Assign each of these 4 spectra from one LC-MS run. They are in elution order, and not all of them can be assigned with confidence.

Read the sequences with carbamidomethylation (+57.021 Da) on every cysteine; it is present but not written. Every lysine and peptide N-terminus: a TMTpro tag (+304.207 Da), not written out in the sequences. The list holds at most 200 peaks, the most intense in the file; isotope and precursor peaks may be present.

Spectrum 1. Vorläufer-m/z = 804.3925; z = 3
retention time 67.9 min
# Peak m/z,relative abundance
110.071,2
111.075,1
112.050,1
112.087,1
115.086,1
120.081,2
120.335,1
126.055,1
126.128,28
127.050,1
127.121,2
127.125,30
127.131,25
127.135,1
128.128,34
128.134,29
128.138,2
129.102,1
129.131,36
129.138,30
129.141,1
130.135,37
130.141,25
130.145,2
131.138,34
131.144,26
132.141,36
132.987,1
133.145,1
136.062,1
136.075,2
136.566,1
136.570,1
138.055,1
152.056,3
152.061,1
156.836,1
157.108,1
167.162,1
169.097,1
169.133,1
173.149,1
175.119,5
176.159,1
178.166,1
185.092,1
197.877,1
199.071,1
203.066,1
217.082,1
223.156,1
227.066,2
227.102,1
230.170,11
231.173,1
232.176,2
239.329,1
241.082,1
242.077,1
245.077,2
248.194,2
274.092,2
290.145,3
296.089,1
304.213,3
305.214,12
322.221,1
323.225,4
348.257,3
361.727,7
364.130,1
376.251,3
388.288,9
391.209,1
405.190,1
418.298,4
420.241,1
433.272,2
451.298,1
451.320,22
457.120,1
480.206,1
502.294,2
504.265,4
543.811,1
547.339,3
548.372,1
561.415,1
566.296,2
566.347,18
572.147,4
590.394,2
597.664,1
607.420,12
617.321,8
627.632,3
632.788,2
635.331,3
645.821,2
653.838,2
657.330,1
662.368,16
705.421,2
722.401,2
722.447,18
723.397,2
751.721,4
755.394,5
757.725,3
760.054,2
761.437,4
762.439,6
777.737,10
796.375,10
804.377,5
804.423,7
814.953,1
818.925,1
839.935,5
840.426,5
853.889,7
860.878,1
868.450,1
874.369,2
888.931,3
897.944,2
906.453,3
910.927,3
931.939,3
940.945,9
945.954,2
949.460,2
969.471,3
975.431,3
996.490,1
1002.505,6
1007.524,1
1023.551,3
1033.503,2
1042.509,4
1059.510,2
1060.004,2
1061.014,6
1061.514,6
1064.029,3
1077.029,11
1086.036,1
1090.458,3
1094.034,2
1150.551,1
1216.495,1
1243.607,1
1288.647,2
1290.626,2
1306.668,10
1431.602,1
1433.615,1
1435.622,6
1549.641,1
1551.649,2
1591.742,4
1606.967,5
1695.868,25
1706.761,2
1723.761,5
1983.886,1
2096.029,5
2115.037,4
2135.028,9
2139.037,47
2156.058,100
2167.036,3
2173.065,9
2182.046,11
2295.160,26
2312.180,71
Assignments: 112.09 is imm R-17, 120.08 is imm F, 126.13 is reporter, 127.12 is reporter, 127.13 is reporter, 127.13 is reporter, 127.14 is reporter, 128.13 is reporter, 128.13 is reporter, 128.14 is reporter, 129.13 is reporter, 129.14 is reporter, 129.14 is reporter, 130.14 is reporter, 130.14 is reporter, 130.15 is reporter, 131.14 is reporter, 131.14 is reporter, 132.14 is reporter, 133.15 is reporter, 304.21 is y2^2, 305.21 is whole tag, 348.26 is a1, 361.73 is y3^2, 376.25 is b1, 433.27 is b2, 451.32 is y1, 502.29 is b3-18, 504.27 is b7-98^2, 590.39 is y2-17, 607.42 is y2, 617.32 is b4-18, 635.33 is b4, 645.82 is b10-98^2, 653.84 is y8^2, 705.42 is y3-17, 722.45 is y3, 796.38 is b12-98^2, 839.94 is y11-98^2, 853.89 is b13-98^2, 931.94 is b14-98^2, 969.47 is y14-98^2, 1007.52 is b7-98, 1023.55 is y5, 1288.65 is y8-18, 1290.63 is b10-98, 1306.67 is y8, 1591.74 is b12-98, 1706.76 is b13-98
Assignment: AGSDS[Phospho]FRPGEWDDRK, 0.95
Cleavages seen: 8 of 14 | Species: Mus musculus

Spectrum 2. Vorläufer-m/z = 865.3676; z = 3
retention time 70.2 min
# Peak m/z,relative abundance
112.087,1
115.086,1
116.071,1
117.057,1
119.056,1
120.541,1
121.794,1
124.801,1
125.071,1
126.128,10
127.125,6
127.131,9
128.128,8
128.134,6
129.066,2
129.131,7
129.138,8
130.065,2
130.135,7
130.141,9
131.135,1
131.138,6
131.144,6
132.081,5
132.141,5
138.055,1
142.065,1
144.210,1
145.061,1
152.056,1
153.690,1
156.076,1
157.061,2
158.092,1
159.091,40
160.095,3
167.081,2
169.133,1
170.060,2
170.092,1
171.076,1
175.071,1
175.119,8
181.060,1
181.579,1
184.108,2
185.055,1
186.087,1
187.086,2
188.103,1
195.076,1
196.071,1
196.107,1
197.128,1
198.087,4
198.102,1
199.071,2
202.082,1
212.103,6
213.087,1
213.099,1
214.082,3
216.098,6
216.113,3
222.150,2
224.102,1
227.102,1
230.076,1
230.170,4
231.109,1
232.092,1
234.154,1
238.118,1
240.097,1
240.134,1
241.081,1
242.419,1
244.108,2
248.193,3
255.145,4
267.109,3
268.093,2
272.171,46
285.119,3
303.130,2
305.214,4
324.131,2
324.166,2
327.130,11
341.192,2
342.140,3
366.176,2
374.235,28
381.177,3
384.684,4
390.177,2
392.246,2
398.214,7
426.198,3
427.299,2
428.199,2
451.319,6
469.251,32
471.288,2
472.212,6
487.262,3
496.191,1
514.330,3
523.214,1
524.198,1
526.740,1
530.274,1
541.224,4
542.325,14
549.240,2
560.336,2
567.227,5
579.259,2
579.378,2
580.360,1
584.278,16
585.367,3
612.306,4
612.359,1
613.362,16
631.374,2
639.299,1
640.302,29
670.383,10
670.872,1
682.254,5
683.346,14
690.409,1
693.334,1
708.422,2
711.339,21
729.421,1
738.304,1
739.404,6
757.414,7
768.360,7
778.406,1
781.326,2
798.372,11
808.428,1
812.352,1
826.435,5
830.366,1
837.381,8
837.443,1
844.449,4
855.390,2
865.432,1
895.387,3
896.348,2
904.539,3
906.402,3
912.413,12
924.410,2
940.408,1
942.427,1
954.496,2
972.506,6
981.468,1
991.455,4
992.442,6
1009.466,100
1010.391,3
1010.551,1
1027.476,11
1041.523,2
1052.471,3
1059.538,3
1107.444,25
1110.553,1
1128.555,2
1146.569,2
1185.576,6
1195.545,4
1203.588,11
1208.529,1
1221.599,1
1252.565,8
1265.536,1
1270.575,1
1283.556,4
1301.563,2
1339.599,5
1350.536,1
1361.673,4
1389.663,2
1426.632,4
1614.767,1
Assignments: 112.09 is imm R-17, 126.13 is reporter, 127.13 is reporter, 127.13 is reporter, 128.13 is reporter, 128.13 is reporter, 129.07 is internal AG, 129.13 is reporter, 129.14 is reporter, 130.14 is reporter, 130.14 is reporter, 131.14 is reporter, 131.14 is reporter, 131.14 is reporter, 132.14 is reporter, 145.06 is internal GS, 157.06 is internal SS-18, 158.09 is y1-17, 159.09 is imm W, 160.10 is imm W iso1, 175.07 is internal SS, 175.12 is y1, 184.11 is internal PN-28, 188.10 is internal SQ-28, 198.09 is internal SQ-18, 202.08 is internal ND-28, 212.10 is internal PN, 214.08 is internal GSS-18, 216.10 is internal SQ, 216.11 is internal GW-28, 230.08 is internal ND, 232.09 is internal GSS, 240.13 is internal PAA, 244.11 is internal GW, 255.15 is y2-17, 272.17 is y2, 285.12 is internal SSQ-18, 303.13 is internal SSQ, 305.21 is whole tag, 327.13 is internal PND, 341.19 is y3-98, 398.21 is y4-98, 426.20 is internal PNDV, 469.25 is y5-98, 471.29 is b2-98, 472.21 is b1, 496.19 is y4, 541.22 is internal PNDVD, 542.33 is b3-98, 567.23 is y5, 584.28 is y6-98, 612.31 is a3, 613.36 is b4-98, 640.30 is b3, 670.38 is b5-98, 682.25 is y6, 683.35 is y7-98, 693.33 is b4-18, 711.34 is b4, 757.41 is b6-98, 768.36 is b5, 781.33 is y7, 798.37 is y8-98, 837.38 is b6-18, 844.45 is b7-98, 855.39 is b6, 896.35 is y8, 912.41 is y9-98, 924.41 is b7-18, 942.43 is b7, 972.51 is b8-98, 1009.47 is y10-98, 1010.39 is y9, 1052.47 is b8-18, 1059.54 is b9-98, 1107.44 is y10, 1146.57 is b10-98, 1195.55 is y11-98, 1203.59 is b11-98, 1252.57 is y12-98, 1283.56 is b11-18, 1301.56 is b11, 1339.60 is y13-98, 1350.54 is y12, 1389.66 is b12-98, 1426.63 is y14-98
Assignment: S[Phospho]PAAGSSQSSGWPNDVDAGS[Phospho]PR, 0.99
Cleavages seen: 17 of 21

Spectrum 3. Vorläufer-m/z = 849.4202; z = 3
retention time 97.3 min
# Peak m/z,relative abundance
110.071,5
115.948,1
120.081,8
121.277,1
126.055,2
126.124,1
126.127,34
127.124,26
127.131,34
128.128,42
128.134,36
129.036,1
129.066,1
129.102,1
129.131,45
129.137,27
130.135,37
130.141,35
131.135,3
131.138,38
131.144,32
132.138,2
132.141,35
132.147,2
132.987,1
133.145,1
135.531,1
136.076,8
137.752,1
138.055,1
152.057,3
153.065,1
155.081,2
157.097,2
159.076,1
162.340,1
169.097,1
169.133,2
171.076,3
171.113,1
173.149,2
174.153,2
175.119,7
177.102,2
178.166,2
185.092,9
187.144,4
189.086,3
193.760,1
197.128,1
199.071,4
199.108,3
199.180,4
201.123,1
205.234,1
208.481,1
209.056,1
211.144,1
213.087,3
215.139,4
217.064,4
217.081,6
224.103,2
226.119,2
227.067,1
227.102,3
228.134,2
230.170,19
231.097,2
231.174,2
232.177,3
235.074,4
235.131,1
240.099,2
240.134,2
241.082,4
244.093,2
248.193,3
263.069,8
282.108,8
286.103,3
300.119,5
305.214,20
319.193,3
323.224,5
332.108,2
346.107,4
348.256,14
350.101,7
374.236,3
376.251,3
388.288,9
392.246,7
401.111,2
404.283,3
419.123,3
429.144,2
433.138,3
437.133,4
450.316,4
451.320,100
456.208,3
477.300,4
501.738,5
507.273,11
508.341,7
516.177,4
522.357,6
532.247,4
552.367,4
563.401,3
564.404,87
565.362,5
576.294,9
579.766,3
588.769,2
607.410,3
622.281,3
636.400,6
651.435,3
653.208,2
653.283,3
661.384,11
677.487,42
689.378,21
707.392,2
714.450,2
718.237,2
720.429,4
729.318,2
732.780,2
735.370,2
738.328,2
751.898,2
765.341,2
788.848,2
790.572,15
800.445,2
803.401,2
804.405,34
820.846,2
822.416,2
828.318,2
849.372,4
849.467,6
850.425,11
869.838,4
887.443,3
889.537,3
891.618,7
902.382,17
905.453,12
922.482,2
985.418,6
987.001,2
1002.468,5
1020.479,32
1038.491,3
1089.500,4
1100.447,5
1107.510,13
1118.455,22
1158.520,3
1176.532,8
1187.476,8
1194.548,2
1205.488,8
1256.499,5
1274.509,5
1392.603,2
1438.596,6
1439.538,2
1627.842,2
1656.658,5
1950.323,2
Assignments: 126.12 is reporter, 126.13 is reporter, 127.12 is reporter, 127.13 is reporter, 128.13 is reporter, 128.13 is reporter, 129.13 is reporter, 129.14 is reporter, 130.14 is reporter, 130.14 is reporter, 131.14 is reporter, 131.14 is reporter, 131.14 is reporter, 132.14 is reporter, 132.14 is reporter, 132.15 is reporter, 133.15 is reporter, 187.14 is internal TL-28, 189.09 is internal DT-28, 197.13 is internal TL-18, 199.07 is internal DT-18, 215.14 is internal TL, 217.06 is internal SM[Oxidation]-18, 217.08 is internal DT, 235.07 is internal SM[Oxidation], 263.07 is internal M[Oxidation]D, 305.21 is whole tag, 332.11 is internal DTD, 350.10 is internal SM[Oxidation]D, 392.25 is b1, 437.13 is internal DSSM[Oxidation], 451.32 is y1, 507.27 is b2, 564.40 is y2, 576.29 is b3-98, 677.49 is y3, 689.38 is b4-98, 790.57 is y4, 804.41 is b5-98, 891.62 is y5, 902.38 is b5, 905.45 is b6-98, 985.42 is b6-18, 1100.45 is b7-18, 1107.51 is b8-98, 1118.46 is b7, 1187.48 is b8-18, 1194.55 is b9-98, 1205.49 is b8, 1274.51 is b9-18, 1627.84 is y12-17
Assignment: SDS[Phospho]LDTDSSM[Oxidation]DTTLILK, 0.95; S[Phospho]DSLDTDSSM[Oxidation]DTTLILK, 0.05
The fragments leave the site open.
Cleavages seen: 10 of 16 | Species: Mus musculus

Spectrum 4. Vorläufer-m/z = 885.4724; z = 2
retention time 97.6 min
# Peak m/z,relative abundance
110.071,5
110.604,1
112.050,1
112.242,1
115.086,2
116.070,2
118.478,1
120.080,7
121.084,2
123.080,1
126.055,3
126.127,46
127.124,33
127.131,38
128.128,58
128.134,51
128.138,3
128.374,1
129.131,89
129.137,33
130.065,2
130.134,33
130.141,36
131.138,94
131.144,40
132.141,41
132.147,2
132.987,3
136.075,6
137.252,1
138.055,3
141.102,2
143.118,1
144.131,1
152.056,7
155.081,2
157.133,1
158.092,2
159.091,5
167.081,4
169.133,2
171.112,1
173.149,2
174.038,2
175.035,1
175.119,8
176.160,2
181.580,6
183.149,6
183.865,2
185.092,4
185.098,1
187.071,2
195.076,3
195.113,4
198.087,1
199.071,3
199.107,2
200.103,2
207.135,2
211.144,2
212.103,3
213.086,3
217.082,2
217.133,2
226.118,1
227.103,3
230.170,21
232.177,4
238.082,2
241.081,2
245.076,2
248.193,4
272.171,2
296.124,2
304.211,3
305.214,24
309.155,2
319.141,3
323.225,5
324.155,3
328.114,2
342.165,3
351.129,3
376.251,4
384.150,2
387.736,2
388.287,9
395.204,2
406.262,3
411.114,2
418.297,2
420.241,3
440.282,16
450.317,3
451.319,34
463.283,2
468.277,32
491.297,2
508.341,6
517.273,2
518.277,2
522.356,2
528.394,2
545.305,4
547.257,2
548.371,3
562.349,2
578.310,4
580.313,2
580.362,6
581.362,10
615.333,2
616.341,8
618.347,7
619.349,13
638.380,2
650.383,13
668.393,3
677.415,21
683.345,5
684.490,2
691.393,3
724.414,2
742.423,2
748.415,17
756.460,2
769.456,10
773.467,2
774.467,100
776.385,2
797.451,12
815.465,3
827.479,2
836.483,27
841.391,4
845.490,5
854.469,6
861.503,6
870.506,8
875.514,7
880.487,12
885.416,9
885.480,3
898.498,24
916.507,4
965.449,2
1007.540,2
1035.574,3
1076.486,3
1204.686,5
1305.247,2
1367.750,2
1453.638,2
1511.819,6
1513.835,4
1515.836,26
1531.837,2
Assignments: 120.08 is imm F, 121.08 is imm F iso1, 126.13 is reporter, 127.12 is reporter, 127.13 is reporter, 128.13 is reporter, 128.13 is reporter, 128.14 is reporter, 129.13 is reporter, 129.14 is reporter, 130.13 is reporter, 130.14 is reporter, 131.14 is reporter, 131.14 is reporter, 132.14 is reporter, 132.15 is reporter, 136.08 is imm Y, 171.11 is internal TP-28, 195.11 is internal PP, 199.11 is internal TP, 227.10 is internal PE, 305.21 is whole tag, 324.16 is internal PPE, 387.74 is y4^2, 440.28 is a1, 451.32 is y1, 468.28 is b1, 562.35 is y2-18, 580.36 is y2, 581.36 is b2, 650.38 is b3-98, 677.42 is y3, 756.46 is y4-18, 774.47 is y4, 797.45 is b4-98, 836.48 is precursor-98^2, 875.51 is y5, 898.50 is b5-98, 1204.69 is y8-98
Assignment: YLS[Phospho]FTPPEK, 0.55; YLSFT[Phospho]PPEK, 0.45
The fragments leave the site open.
Species: Mus musculus

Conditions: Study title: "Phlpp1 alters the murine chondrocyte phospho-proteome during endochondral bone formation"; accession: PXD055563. The sample is from Mus musculus. The sample: material: chondrocytes; extract: phosphopeptide enriched (Fe-NTA); fraction: 04. Proteins were cut into peptides with trypsin. Tandem mass spectra were obtained on Orbitrap Fusion Lumos.